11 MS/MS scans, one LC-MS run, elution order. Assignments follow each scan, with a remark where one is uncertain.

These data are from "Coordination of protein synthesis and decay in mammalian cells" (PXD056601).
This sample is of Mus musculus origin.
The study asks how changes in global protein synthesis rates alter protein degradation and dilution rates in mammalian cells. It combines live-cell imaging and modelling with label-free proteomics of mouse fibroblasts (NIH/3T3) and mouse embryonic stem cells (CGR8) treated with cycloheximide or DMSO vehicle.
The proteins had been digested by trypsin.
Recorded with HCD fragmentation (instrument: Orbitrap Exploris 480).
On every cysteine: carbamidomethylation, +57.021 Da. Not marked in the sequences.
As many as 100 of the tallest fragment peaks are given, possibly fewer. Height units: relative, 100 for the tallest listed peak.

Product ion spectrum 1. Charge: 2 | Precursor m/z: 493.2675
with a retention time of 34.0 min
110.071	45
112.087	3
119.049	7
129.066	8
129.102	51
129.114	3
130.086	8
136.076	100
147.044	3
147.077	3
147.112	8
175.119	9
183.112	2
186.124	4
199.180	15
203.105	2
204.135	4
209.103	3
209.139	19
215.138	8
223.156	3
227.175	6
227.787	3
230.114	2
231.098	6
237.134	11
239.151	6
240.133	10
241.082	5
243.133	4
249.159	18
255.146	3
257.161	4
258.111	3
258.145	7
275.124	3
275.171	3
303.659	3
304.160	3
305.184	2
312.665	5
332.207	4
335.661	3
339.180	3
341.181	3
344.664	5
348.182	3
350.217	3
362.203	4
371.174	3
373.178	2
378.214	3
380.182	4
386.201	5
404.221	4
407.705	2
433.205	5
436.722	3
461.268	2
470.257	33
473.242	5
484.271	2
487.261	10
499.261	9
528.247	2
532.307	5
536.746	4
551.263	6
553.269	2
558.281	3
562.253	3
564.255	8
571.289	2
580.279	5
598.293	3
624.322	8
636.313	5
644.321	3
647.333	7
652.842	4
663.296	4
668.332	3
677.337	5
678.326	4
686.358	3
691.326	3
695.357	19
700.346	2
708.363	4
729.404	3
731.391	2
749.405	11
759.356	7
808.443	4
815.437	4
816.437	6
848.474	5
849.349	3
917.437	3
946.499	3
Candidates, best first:
1) HVLHHGTGK: confident, 99%
Explained peaks: immonium H at 110.071; y1-H2O at 129.102; y1-NH3 at 130.086; y1 at 147.112; y2-H2O at 186.124; y2 at 204.135; a2 at 209.139; b2 at 237.134; y3 at 305.184; b3-H2O at 332.207; b6 2+ at 341.181; b3 at 350.217; y4 at 362.203; precursor-H2O 2+ at 484.271; y5 at 499.261; y6 at 636.313; y7-H2O at 731.391; y7 at 749.405; y8 at 848.474

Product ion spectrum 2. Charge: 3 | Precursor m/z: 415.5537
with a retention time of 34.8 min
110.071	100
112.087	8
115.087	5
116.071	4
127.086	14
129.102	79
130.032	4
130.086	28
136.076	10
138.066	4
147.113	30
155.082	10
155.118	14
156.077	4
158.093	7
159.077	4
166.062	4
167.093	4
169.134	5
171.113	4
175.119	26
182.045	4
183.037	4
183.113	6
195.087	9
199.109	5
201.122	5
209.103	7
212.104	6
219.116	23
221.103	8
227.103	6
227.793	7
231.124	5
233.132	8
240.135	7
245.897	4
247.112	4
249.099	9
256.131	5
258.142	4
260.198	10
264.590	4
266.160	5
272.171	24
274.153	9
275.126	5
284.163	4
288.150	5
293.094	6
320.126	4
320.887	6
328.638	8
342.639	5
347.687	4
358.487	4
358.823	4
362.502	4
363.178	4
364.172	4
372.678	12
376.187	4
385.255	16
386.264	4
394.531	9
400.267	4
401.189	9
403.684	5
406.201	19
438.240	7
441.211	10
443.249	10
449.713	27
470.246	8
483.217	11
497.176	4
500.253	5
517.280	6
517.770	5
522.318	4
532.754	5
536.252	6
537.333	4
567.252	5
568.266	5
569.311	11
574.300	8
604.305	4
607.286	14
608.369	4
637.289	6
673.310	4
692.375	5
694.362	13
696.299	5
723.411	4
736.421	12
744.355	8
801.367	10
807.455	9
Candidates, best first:
1) PGGPEAGAAHKPR: confident, 99%
Explained peaks: immonium H at 110.071; immonium R-NH3 at 112.087; a2 at 127.086; b2 at 155.082; y1-NH3 at 158.093; y1 at 175.119; b3 at 212.104; y2 at 272.171; y3 at 400.267; y10 2+ at 517.280; y4 at 537.333; y12 2+ at 574.300; y5 at 608.369; b8 at 637.289; y7 at 736.421; y8 at 807.455

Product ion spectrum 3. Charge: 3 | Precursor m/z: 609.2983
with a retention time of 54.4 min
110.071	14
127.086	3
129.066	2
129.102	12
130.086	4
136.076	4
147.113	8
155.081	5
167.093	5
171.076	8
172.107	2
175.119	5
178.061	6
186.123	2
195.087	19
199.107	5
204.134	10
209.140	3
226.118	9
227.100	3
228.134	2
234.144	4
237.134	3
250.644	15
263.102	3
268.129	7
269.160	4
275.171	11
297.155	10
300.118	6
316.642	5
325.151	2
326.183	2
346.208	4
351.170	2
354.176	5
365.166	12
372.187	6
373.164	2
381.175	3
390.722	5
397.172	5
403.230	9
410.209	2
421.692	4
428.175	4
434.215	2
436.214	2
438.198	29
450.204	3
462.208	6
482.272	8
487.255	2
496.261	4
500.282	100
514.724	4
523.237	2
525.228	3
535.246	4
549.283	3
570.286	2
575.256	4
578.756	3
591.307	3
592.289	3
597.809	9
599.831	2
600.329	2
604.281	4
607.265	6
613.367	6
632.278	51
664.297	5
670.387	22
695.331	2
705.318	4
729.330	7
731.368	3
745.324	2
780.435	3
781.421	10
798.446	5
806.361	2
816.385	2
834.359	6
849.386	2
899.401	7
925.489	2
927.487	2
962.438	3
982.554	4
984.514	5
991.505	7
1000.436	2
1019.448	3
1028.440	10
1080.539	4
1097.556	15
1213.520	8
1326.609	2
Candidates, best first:
1) GHP(+15.99)GPP(+15.99)GPP(+15.99)GEQGLPGAAGK: likely, 70%
2) none of these: unlikely, 30%
Explained peaks: immonium H at 110.071; int. GP-CO at 127.086; int. GA at 129.066; y1-H2O at 129.102; y1-NH3 at 130.086; y1 at 147.113; int. GP at 155.081; a2 at 167.093; int. P(+15.99)G at 171.076; y2-H2O at 186.123; b2 at 195.087; y2 at 204.134; int. PGA at 226.118; y6 2+ at 250.644; int. P(+15.99)GP at 268.129; y3 at 275.171; int. PGAA at 297.155; int. P(+15.99)GE at 300.118; b7 2+ at 316.642; int. GPP(+15.99)G at 325.151; y4 at 346.208; int. PGAAG at 354.176; b8 2+ at 365.166; int. P(+15.99)GPP(+15.99) at 381.175; int. PP(+15.99)GE at 397.172; y5 at 403.230; b9 2+ at 421.692; int. P(+15.99)GEQ at 428.175; a5 at 434.215; int. P(+15.99)GPP(+15.99)G at 438.198; b10 2+ at 450.204; b5 at 462.208; y6 at 500.282; b11 2+ at 514.724; int. PP(+15.99)GEQ at 525.228; int. P(+15.99)GPP(+15.99)GP at 535.246; y12 2+ at 549.283; b6 at 575.256; b12 2+ at 578.756; y13 2+ at 597.809; a7 at 604.281; b13 2+ at 607.265; y7 at 613.367; b7 at 632.278; y8 at 670.387; b8 at 729.330; y16 2+ at 731.368; y9-NH3 at 781.421; y9 at 798.446; b10 at 899.401; y10 at 927.487; y11 at 984.514; b11 at 1028.440; y12-NH3 at 1080.539; y12 at 1097.556; b13 at 1213.520; b14 at 1326.609

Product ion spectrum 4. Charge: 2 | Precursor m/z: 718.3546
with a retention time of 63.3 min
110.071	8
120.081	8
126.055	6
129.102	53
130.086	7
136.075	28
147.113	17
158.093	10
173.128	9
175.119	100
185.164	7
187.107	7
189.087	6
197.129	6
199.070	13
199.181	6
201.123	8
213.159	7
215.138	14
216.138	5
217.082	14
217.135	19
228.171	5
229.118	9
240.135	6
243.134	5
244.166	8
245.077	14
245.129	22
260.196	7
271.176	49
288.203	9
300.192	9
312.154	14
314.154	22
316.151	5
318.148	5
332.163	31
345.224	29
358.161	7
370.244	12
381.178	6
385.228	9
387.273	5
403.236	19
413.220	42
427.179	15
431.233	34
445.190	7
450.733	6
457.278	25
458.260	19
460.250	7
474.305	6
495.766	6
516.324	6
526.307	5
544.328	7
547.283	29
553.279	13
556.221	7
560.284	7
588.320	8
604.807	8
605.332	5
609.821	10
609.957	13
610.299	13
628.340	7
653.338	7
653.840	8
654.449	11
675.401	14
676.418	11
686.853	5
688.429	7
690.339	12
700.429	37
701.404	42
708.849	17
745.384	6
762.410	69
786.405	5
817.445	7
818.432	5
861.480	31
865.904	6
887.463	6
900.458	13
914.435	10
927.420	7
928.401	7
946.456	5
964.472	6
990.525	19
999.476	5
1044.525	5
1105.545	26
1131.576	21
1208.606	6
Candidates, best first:
1) ESLDEVSKSDLGR with an M+1 precursor: confident, 98%
Explained peaks: y1-NH3 at 158.093; y1 at 175.119; a2 at 189.087; b2-H2O at 199.070; b2 at 217.082; b3-H2O at 312.154; int. SLD at 316.151; y3 at 345.224; int. LDE at 358.161; b4-H2O at 427.179; b4 at 445.190; y4 at 460.250; y9 2+ at 495.766; y5 at 547.283; y10 2+ at 553.279; b5-H2O at 556.221; y11 2+ at 609.821; y12 2+ at 653.338; y12 2+ isotope at 653.840; precursor-H2O 2+ at 708.849; y7-NH3 at 745.384; y7 at 762.410; y8 at 861.480; y9 at 990.525; y10 at 1105.545

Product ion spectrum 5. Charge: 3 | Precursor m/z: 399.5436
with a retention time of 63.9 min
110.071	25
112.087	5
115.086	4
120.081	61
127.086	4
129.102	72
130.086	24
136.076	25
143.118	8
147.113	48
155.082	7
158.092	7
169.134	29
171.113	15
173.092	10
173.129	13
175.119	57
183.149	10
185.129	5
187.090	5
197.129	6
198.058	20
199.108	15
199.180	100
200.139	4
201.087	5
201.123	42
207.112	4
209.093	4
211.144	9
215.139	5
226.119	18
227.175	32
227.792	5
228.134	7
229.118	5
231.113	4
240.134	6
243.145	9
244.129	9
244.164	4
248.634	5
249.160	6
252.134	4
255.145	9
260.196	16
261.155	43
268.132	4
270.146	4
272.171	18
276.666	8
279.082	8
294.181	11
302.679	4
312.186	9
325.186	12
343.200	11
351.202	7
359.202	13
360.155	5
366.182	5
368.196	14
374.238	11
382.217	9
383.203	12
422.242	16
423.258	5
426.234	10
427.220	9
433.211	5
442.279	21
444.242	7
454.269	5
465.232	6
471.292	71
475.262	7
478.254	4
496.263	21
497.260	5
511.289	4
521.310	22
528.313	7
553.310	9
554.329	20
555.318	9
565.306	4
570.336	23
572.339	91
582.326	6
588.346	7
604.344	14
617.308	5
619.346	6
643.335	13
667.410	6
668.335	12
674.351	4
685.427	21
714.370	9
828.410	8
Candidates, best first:
1) PVATNAFHSPR: confident, 99%
Explained peaks: immonium H at 110.071; immonium R-NH3 at 112.087; immonium F at 120.081; y1-NH3 at 158.092; a2 at 169.134; y1 at 175.119; b2 at 197.129; y4 2+ at 248.634; y2-NH3 at 255.145; y2 at 272.171; b4-H2O at 351.202; y3 at 359.202; y8 2+ at 465.232; y4-H2O at 478.254; y4 at 496.263; y5 at 643.335; y6 at 714.370; y7 at 828.410

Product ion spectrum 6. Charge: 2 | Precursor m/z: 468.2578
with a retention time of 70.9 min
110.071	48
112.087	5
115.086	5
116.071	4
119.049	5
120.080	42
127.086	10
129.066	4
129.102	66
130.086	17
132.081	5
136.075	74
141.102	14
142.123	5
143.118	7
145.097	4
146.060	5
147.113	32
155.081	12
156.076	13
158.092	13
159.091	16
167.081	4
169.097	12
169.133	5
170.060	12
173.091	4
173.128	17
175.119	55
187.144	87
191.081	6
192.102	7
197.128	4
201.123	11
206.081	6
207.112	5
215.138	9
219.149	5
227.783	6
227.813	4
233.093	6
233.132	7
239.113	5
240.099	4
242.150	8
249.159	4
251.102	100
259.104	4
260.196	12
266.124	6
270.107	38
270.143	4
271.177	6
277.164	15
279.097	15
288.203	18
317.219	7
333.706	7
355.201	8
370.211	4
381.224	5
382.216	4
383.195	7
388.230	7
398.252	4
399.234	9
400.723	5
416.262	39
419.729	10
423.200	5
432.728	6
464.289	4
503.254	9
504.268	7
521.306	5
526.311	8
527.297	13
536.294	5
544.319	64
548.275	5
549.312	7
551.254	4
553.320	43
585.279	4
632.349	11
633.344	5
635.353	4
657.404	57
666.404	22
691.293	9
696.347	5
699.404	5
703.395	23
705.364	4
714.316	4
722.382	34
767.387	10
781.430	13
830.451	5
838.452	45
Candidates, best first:
1) PGDIHQIR: confident, 99%
Explained peaks: immonium H at 110.071; immonium R-NH3 at 112.087; a2 at 127.086; b2 at 155.081; y1-NH3 at 158.092; y1 at 175.119; b3 at 270.107; y2-NH3 at 271.177; y4 2+ at 277.164; y2 at 288.203; y5 2+ at 333.706; y6-H2O 2+ at 382.216; b4 at 383.195; y3-H2O at 398.252; y3-NH3 at 399.234; y3 at 416.262; y7 2+ at 419.729; int. GDIH at 423.200; y4-NH3 at 536.294; y4 at 553.320; y5 at 666.404; y6 at 781.430; y7 at 838.452

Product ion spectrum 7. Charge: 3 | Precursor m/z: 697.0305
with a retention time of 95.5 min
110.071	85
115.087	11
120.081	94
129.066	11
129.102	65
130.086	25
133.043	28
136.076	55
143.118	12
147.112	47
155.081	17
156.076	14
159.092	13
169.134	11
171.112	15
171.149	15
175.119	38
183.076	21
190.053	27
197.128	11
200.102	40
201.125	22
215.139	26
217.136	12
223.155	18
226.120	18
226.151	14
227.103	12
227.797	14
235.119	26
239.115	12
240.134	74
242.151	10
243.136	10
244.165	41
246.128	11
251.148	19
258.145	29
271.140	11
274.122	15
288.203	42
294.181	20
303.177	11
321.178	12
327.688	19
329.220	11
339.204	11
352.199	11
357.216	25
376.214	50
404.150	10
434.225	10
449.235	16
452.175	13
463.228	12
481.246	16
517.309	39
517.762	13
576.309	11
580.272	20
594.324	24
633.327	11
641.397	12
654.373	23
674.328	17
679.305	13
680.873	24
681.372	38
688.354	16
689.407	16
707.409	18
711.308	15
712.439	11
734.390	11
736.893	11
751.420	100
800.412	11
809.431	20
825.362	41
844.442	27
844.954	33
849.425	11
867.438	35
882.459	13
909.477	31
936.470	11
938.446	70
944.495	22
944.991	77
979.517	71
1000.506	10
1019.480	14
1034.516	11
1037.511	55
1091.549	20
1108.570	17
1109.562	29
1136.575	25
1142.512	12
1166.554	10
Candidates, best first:
1) EITHLLCIEPMPHSAIAR with an M+1 precursor: confident, 99%
Explained peaks: immonium H at 110.071; immonium C(cam) at 133.043; y1 at 175.119; a2 at 215.139; b2 at 243.136; y6 2+ at 327.688; int. ITH at 352.199; y7 2+ at 376.214; b7 2+ at 434.225; b4-H2O at 463.228; b4 at 481.246; y5 at 517.309; b5-H2O at 576.309; b5 at 594.324; y6 at 654.373; b6-H2O at 689.407; b6 at 707.409; y7-NH3 at 734.390; y7 at 751.420; b7-H2O at 849.425; b7 at 867.438; y8 at 882.459; y9 at 979.517; b9-H2O at 1091.549; y10 at 1108.570; b9 at 1109.562

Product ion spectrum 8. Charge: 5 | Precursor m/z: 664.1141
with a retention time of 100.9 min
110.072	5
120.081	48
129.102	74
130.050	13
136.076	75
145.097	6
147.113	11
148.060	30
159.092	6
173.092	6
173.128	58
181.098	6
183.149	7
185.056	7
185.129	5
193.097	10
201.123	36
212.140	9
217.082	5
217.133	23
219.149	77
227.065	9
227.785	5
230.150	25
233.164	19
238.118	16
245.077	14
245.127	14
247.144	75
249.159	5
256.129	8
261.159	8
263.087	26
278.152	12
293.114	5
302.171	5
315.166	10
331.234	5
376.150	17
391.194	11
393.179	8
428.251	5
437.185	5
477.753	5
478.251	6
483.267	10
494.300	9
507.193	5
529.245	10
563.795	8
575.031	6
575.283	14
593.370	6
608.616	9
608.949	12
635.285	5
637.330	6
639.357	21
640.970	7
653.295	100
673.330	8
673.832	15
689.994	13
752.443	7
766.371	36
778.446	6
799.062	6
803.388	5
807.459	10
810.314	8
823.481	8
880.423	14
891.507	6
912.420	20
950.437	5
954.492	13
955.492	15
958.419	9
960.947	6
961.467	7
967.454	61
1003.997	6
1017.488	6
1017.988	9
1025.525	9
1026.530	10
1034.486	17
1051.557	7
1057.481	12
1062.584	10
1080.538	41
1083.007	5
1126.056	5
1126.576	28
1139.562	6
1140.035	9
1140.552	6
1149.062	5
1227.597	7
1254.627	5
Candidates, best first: unidentified

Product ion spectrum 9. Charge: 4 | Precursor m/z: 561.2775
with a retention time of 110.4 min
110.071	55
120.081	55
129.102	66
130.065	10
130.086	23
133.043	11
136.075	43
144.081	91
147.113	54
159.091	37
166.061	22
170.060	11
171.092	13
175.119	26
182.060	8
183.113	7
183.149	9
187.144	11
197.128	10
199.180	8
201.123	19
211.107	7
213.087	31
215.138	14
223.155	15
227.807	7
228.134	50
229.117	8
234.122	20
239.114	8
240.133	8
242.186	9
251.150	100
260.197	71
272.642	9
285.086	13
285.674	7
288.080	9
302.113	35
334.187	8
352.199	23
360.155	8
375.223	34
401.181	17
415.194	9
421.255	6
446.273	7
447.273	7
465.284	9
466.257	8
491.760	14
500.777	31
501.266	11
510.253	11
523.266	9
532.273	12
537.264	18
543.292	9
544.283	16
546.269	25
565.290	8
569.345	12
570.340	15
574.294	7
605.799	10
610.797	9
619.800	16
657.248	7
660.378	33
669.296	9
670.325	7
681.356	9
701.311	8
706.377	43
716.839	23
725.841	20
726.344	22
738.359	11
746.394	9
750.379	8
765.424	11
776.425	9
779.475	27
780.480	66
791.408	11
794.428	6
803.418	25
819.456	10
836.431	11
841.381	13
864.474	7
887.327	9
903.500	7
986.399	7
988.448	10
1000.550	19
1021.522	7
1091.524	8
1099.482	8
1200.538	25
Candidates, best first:
1) LHTLVTEHCFPDMVWDLK with an M+1 precursor: confident, 99%
Explained peaks: immonium H at 110.071; immonium F at 120.081; y1-H2O at 129.102; y1-NH3 at 130.086; immonium C(cam) at 133.043; y1 at 147.113; immonium W at 159.091; a2 at 223.155; y2-H2O at 242.186; b2 at 251.150; y2 at 260.197; y4-NH3 2+ at 272.642; b3-H2O at 334.187; b3 at 352.199; int. FPD at 360.155; y3 at 375.223; int. VWD at 401.181; int. WDL at 415.194; b4-H2O at 447.273; b4 at 465.284; b8 2+ at 466.257; b9-H2O 2+ at 537.264; y4-H2O at 543.292; y4-NH3 at 544.283; b9 2+ at 546.269; b10-H2O 2+ at 610.797; b10 2+ at 619.800; y5 at 660.378; b12-H2O 2+ at 716.839; b12 2+ at 725.841; b12 2+ isotope at 726.344; b7-H2O at 776.425; y6 at 791.408; b7 at 794.428; b9 at 1091.524

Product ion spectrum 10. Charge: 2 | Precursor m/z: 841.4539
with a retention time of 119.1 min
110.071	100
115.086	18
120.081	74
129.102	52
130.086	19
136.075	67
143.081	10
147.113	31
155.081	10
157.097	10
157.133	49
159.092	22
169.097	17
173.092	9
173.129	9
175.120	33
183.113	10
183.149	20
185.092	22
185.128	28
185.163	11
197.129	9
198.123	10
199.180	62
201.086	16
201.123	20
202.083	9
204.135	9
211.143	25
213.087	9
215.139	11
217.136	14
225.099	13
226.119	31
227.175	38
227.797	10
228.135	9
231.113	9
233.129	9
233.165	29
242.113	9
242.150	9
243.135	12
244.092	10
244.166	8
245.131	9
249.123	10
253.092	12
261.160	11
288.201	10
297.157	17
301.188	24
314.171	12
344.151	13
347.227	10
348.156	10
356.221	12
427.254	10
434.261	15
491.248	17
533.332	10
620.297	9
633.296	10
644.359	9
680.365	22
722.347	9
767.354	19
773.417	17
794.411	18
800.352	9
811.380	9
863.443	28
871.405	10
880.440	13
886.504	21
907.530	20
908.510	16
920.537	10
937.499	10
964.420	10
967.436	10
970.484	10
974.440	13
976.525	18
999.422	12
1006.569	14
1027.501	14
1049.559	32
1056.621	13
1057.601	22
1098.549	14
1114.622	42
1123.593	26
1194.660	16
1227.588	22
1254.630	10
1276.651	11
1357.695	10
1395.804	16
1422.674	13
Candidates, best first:
1) LLEAMFLSNEVTSVK with an M+1 precursor: confident, 99%
Explained peaks: immonium F at 120.081; y1-H2O at 129.102; y1-NH3 at 130.086; y1 at 147.113; a2 at 199.180; b2 at 227.175; b3 at 356.221; b4 at 427.254; y4 at 434.261; y5 at 533.332; y6-H2O at 644.359; y8 at 863.443; y9 at 976.525; y10 at 1123.593; y11 at 1254.630

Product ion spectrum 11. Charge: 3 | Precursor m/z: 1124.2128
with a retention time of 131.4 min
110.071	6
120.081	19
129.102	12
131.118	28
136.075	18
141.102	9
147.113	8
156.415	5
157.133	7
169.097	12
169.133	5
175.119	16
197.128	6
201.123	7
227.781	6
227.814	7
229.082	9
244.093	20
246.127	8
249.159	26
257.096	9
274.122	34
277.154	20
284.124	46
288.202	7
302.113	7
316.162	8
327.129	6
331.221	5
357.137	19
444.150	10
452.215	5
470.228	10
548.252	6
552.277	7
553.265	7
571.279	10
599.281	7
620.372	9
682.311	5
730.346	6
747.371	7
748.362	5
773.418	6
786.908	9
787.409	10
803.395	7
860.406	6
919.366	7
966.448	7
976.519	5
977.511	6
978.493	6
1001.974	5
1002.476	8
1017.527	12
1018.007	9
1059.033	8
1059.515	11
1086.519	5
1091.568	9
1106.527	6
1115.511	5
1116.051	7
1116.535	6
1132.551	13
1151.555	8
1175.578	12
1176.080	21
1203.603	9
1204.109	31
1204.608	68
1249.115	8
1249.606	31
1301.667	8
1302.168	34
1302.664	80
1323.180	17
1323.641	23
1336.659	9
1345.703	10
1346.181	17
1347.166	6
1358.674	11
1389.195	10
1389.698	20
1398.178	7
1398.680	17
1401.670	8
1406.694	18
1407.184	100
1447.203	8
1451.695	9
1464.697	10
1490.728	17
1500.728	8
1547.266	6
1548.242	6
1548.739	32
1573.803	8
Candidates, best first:
1) ICPADPAFFSFIN(+0.98)NSDLWVANIETGEERR with an M+1 precursor: possible, 40%
2) ICPADPAFFSFINN(+0.98)SDLWVANIETGEERR with an M+1 precursor: unlikely, 35%
3) ICPADPAFFSFINNSDLWVAN(+0.98)IETGEERR with an M+1 precursor: unlikely, 15%
Explained peaks, assuming the first: immonium F at 120.081; y1 at 175.119; a2 at 246.127; b2 at 274.122; int. PAD at 284.124; y2 at 331.221; int. PADPA at 452.215; y9 2+ at 552.277; int. PADPAF at 599.281; y6-NH3 at 730.346; y6 at 747.371; y13 2+ at 786.908; y13 2+ isotope at 787.409; y17 2+ at 1002.476; y9-NH3 at 1086.519; y19 2+ at 1132.551; y20 2+ at 1176.080; y21 2+ at 1249.606; y24-H2O 2+ at 1398.178; y24-NH3 2+ at 1398.680; y24 2+ at 1407.184; y25 2+ at 1464.697; y27 2+ at 1548.739